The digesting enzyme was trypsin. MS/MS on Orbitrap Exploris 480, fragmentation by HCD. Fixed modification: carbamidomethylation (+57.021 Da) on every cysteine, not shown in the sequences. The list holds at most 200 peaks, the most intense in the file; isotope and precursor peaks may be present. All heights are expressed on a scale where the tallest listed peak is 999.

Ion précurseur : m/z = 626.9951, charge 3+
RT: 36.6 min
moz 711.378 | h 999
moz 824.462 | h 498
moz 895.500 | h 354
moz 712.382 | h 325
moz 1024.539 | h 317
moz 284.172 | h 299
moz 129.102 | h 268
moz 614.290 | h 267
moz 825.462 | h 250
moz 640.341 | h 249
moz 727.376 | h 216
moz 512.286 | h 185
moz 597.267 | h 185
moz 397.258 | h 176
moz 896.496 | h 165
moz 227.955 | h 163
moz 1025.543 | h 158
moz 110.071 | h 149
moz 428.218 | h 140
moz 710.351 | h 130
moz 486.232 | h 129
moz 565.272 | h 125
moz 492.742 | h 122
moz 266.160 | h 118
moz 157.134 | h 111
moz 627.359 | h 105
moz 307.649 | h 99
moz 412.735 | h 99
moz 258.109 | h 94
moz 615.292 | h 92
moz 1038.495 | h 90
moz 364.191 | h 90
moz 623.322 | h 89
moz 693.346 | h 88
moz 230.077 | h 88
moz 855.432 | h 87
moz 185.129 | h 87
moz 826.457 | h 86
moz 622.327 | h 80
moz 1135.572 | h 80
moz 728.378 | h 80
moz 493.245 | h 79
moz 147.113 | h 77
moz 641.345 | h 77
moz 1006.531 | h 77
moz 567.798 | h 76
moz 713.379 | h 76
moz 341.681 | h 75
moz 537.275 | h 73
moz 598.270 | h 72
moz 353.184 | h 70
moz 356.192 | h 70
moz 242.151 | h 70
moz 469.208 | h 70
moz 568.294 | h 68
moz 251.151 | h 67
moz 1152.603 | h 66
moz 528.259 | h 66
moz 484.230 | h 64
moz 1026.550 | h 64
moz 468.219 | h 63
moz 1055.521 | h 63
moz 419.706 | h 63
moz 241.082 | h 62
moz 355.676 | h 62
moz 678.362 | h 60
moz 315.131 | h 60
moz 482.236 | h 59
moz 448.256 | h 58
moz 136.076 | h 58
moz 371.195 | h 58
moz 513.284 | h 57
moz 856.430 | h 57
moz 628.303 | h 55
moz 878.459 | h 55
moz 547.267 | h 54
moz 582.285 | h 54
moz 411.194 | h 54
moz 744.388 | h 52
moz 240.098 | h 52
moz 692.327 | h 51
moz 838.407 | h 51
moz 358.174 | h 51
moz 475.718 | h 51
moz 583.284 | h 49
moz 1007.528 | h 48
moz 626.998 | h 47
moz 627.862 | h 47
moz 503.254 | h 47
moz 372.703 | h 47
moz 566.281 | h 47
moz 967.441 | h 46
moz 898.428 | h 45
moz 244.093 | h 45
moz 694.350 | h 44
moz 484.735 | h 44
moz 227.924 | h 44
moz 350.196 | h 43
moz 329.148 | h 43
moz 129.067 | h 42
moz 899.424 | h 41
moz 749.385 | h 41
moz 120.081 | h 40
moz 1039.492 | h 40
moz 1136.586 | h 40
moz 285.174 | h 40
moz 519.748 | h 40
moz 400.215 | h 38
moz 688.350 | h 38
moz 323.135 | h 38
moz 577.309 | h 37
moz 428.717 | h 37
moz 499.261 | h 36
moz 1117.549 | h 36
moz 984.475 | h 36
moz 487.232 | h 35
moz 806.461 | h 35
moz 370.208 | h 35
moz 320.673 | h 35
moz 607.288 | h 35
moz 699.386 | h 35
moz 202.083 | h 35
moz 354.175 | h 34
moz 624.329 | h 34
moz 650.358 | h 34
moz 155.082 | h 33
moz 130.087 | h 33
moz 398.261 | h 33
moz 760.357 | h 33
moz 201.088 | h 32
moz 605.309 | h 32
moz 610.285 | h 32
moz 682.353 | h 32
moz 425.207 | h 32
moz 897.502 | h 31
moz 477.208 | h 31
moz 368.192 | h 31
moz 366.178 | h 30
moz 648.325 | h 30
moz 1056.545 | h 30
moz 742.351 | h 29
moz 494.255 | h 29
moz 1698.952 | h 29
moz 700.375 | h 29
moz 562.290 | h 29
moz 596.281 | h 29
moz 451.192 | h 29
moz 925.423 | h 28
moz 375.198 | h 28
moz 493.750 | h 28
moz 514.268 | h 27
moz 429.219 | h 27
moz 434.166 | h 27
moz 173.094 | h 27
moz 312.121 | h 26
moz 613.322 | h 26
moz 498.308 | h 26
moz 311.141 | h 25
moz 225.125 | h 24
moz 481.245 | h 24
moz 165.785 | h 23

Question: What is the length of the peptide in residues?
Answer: Length: 16 residues.

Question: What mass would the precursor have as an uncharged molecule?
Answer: From (m/z − 1.00728) × 3 we get 1877.963 Da.

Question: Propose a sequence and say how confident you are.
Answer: DNKQQLQEALAQDLHK [0.99]

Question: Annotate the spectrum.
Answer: 147.113 -> y1 | 284.172 -> y2 | 397.258 -> y3 | 512.286 -> y4 | 640.341 -> y5 | 320.673 -> y5++ | 711.378 -> y6 | 356.192 -> y6++ | 824.462 -> y7 | 412.735 -> y7++ | 895.500 -> y8 | 448.256 -> y8++ | 1024.539 -> y9 | 1152.603 -> y10 | 230.077 -> b2 | 358.174 -> b3 | 486.232 -> b4 | 614.290 -> b5 | 307.649 -> b5++ | 727.376 -> b6 | 364.191 -> b6++ | 855.432 -> b7 | 428.218 -> b7++ | 984.475 -> b8 | 492.742 -> b8++ | 1055.521 -> b9 | 528.259 -> b9++ | 129.102 -> y1-H2O | 130.087 -> y1-NH3 | 266.160 -> y2-H2O | 622.327 -> y5-H2O | 623.322 -> y5-NH3 | 806.461 -> y7-H2O | 1006.531 -> y9-H2O | 1135.572 -> y10-NH3 | 567.798 -> y10-H2O++ | 468.219 -> b4-H2O | 469.208 -> b4-NH3 | 596.281 -> b5-H2O | 597.267 -> b5-NH3 | 710.351 -> b6-NH3 | 355.676 -> b6-NH3++ | 838.407 -> b7-NH3 | 419.706 -> b7-NH3++ | 967.441 -> b8-NH3 | 484.230 -> b8-NH3++ | 1038.495 -> b9-NH3 | 519.748 -> b9-NH3++ | 202.083 -> a2 | 626.998 -> p+++ | 157.134 -> internal AL-CO | 173.094 -> internal EA-CO | 185.129 -> internal AL | 201.088 -> internal EA | 240.098 -> internal QE-H2O | 242.151 -> internal QL | 244.093 -> internal QD | 251.151 -> internal LH | 258.109 -> internal QE | 315.131 -> internal AQD | 329.148 -> internal QEA | 353.184 -> internal LQE-H2O | 366.178 -> internal DLH | 370.208 -> internal QQL | 371.195 -> internal LQE | 498.308 -> internal KQQL | 499.261 -> internal NKQQ | 110.071 -> imm H | 285.174 -> y2 13C | 398.261 -> y3 13C | 428.717 -> b7++ 13C | 429.219 -> b7++ 13C2 | 484.735 -> b8-NH3++ 13C | 487.232 -> b4 13C | 493.245 -> b8++ 13C | 493.750 -> b8++ 13C2 | 494.255 -> b8++ 13C3 | 568.294 -> y10-H2O++ 13C | 598.270 -> b5-NH3 13C | 615.292 -> b5 13C | 624.329 -> y5-NH3 13C | 641.345 -> y5 13C | 712.382 -> y6 13C | 713.379 -> y6 13C2 | 728.378 -> b6 13C | 825.462 -> y7 13C | 856.430 -> b7 13C | 896.496 -> y8 13C | 897.502 -> y8 13C2 | 1007.528 -> y9-H2O 13C | 1025.543 -> y9 13C | 1026.550 -> y9 13C2 | 1039.492 -> b9-NH3 13C | 1136.586 -> y10-NH3 13C

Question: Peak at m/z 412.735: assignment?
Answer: m/z 412.735 is identified as y7++, representing the last 7 residues (LAQDLHK), charge 2+.

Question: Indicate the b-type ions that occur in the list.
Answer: b2, b3, b4, b5, b6, b7, b8 and b9.

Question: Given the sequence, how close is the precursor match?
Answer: The m/z should be 626.9938 in theory, so the error is +2.1 ppm.

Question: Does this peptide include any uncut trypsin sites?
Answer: Missed sites: 1, after K3.